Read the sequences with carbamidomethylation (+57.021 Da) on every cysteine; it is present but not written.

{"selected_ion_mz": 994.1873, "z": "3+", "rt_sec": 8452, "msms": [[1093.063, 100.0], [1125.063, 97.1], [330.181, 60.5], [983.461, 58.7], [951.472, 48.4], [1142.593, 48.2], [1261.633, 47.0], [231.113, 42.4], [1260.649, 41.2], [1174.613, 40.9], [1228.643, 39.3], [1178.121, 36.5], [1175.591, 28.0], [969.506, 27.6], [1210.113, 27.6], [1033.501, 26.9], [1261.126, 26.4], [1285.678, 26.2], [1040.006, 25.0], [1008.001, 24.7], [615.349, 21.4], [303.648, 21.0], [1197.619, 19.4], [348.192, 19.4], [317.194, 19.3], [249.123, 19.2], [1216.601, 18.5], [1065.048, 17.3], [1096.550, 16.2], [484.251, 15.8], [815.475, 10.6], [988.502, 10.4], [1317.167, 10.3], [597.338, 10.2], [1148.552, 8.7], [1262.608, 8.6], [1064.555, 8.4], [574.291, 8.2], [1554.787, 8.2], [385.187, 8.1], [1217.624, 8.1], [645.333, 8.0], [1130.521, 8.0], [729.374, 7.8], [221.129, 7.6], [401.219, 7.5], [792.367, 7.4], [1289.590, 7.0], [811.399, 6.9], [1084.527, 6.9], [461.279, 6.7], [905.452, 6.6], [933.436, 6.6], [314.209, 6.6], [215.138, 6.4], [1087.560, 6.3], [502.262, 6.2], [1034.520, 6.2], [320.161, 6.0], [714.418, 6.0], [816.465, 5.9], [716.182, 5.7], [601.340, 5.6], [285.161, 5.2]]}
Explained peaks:
317.194 → y3
574.291 → y6
645.333 → y7
792.367 → y8
905.452 → y9
1033.501 → y10
1148.552 → y11
1261.633 → y12
983.461 → y20^2+
1040.006 → y21^2+
1096.550 → y22^2+
1125.063 → y23^2+
1174.613 → y24^2+
1210.113 → y25^2+
1260.649 → y26^2+
1317.167 → y27^2+
249.123 → b2
348.192 → b3
461.279 → b4
969.506 → y10-CH4SO
1130.521 → y11-H2O
1197.619 → y12-CH4SO
951.472 → y20-CH4SO^2+
1064.555 → y22-CH4SO^2+
1087.560 → y22-H2O^2+
1093.063 → y23-CH4SO^2+
1142.593 → y24-CH4SO^2+
1178.121 → y25-CH4SO^2+
1228.643 → y26-CH4SO^2+
231.113 → b2-H2O
330.181 → b3-H2O
615.349 → b6-H2O
714.418 → b7-H2O
221.129 → a2
988.502 → prec-NH3^3+
215.138 → LT internal
314.209 → TVL internal
1065.048 → y22-CH4SO^2+ isotope
Ranking:
1. FTVLTAVGLLPIAASGADLDQLM(+15.99)AGAEAAR with a sodium ion in place of a proton (+21.982 Da); the site is not settled (confidence 90%)
Protein: Glucose-6-phosphate isomerase (pgi, Q9X670) | Location: 209-238 | Species: Streptococcus mutans | Measured neutral mass: 2979.540 Da

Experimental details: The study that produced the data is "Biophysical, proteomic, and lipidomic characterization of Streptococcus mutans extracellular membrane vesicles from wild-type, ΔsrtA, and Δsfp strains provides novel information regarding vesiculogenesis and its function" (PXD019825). Sample origin: Streptococcus mutans serotype C. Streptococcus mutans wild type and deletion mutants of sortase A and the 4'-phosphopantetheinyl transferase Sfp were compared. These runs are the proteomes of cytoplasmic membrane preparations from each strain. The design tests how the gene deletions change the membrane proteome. Conditions of this sample: material: cytoplasmic membrane; medium: Terleckyj defined medium; genotype: sfp deletion. Enzymatic digestion was performed using trypsin. For these measurements the instrument was Q Exactive HF.